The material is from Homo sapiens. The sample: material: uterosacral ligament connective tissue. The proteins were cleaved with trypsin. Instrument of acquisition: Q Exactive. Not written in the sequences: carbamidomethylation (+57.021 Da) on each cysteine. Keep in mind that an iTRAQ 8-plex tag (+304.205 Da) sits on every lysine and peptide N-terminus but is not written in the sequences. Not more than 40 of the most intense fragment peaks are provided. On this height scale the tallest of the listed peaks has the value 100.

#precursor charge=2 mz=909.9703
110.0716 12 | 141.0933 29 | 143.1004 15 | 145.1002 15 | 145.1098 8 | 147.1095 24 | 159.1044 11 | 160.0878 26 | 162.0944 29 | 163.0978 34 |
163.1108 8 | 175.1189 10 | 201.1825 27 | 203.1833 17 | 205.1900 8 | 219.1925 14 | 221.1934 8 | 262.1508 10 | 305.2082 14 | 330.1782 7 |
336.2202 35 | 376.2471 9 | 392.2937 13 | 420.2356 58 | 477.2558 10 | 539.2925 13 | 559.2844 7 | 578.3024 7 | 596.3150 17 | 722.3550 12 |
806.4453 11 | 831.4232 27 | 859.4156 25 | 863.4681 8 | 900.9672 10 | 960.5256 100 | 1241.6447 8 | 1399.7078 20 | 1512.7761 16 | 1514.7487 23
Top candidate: DGTSGHPGPIGPP(ox)GPR
Confidence in the match: 65%
Other contenders: none of these - 35%
Observed mass: 1817.926 Da
Annotation:
110.0716  immonium H
175.1189  y1
305.2082  whole tag
420.2356  b1
477.2558  b2
539.2925  y5
578.3024  b3
596.3150  y6
722.3550  b5
806.4453  y8
831.4232  a6
859.4156  b6
863.4681  y9
900.9672  precursor-H2O^2
960.5256  y10
1241.6447  y13
1399.7078  y15